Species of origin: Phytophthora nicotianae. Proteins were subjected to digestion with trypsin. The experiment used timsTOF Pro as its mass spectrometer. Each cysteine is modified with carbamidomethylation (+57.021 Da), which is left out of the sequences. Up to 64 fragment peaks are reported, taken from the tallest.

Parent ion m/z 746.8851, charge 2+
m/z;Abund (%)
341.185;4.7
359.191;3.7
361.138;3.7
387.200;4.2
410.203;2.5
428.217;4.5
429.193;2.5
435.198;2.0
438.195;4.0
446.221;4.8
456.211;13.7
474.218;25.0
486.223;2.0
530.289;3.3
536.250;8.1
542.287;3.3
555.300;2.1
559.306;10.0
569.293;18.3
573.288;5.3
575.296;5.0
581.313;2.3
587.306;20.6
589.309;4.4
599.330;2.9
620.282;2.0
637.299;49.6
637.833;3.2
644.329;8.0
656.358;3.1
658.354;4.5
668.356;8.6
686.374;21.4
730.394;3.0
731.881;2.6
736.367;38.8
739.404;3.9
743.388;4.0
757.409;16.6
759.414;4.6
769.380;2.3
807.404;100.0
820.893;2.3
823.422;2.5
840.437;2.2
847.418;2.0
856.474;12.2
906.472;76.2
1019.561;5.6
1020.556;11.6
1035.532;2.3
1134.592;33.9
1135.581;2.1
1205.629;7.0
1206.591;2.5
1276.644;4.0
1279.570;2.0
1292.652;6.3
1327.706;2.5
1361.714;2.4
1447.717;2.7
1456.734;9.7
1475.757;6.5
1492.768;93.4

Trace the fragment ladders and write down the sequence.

Converting the precursor at m/z 746.8851 (2+) to neutral mass gives 1491.756 Da.

y ladder, read from the C-terminal end, beginning with water plus a proton (19.018):
y ion 435.198: +416.180 = residues not identified by this step
y ion 536.250: +101.052 = T
y ion 637.299: +101.049 = T
y ion 736.367: +99.068 = V
y ion 807.404: +71.037 = A
y ion 906.472: +99.068 = V
y ion 1019.561: +113.089 = L/I
y ion 1134.592: +115.031 = D
y ion 1205.629: +71.037 = A
y ion 1292.652: +87.023 = S
Difference between MH+ and the last y ion: 200.11 = maybe L/I + S, or T + V; order not shown

b-ion ladder, read starting at the N-terminus, from a single proton (1.007):
b ion 359.191: +358.184 = residues not identified by this step
b ion 474.218: +115.027 = D
b ion 587.306: +113.088 = L/I
b ion 686.374: +99.068 = V
b ion 757.409: +71.035 = A
b ion 856.474: +99.065 = V

What the steps support is <200.11>SADLVAVTT<416.180>; they leave the rest open. L = Leu or Ile.

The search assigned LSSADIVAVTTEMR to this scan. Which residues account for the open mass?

The gap of 200.11 is LS, calculated 200.116.
The gap of 416.180 is EMR, calculated 416.184.
Calculated mass 1491.760 Da; observed 1491.756 Da.

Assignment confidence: very high, 99%
Peak labels:
* 341.185 = b4-H2O
* 359.191 = b4
* 361.138 = SSAD internal
* 435.198 = y3
* 456.211 = b5-H2O
* 474.218 = b5
* 536.250 = y4
* 559.306 = a6
* 569.293 = b6-H2O
* 587.306 = b6
* 620.282 = y5-NH3
* 637.299 = y5
* 637.833 = y12-H2O^2
* 668.356 = b7-H2O
* 686.374 = b7
* 736.367 = y6
* 739.404 = b8-H2O
* 757.409 = b8
* 807.404 = y7
* 856.474 = b9
* 906.472 = y8
* 1019.561 = y9
* 1134.592 = y10
* 1205.629 = y11
* 1292.652 = y12
* 1492.768 = parent